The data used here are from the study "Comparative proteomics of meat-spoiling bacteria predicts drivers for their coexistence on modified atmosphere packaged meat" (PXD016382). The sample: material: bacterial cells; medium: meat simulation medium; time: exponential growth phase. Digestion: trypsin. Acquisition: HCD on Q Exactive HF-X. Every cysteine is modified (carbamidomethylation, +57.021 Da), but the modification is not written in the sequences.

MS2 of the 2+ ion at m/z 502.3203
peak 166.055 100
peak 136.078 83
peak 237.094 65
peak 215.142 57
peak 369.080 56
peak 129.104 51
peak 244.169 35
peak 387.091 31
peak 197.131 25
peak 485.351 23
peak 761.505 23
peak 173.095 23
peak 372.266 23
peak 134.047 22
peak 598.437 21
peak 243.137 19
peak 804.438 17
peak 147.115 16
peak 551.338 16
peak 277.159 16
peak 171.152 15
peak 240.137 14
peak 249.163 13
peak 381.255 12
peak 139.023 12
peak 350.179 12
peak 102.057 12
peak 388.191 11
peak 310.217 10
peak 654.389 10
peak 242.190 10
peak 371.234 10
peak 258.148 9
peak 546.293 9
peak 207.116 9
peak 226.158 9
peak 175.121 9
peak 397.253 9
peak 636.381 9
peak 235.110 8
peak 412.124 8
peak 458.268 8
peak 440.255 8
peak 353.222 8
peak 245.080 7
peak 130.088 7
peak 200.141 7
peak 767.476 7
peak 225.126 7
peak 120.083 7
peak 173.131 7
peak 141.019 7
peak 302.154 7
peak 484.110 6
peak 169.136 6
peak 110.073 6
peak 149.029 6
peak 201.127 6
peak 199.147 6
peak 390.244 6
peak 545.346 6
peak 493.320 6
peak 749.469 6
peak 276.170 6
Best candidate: ELYLIKPK
Confidence in the match: 0.99
PTMs: none | Molecular formula: C49H82N10O12 | Monoisotopic mass: 1002.6114 Da | Explained intensity: 38% | Bond coverage: 6 of 7
Fragment annotation:
  147.115 y1
  244.169 y2
  372.266 y3
  485.351 y4
  598.437 y5
  761.505 y6
  381.255 y6^2+
  243.137 b2
  129.104 y1-18
  130.088 y1-17
  226.158 y2-18
  225.126 b2-18
  388.191 b3-18
  102.057 a1
  215.142 a2
  493.320 precursor-18^2+
  390.244 internal LYL
  136.078 Y immonium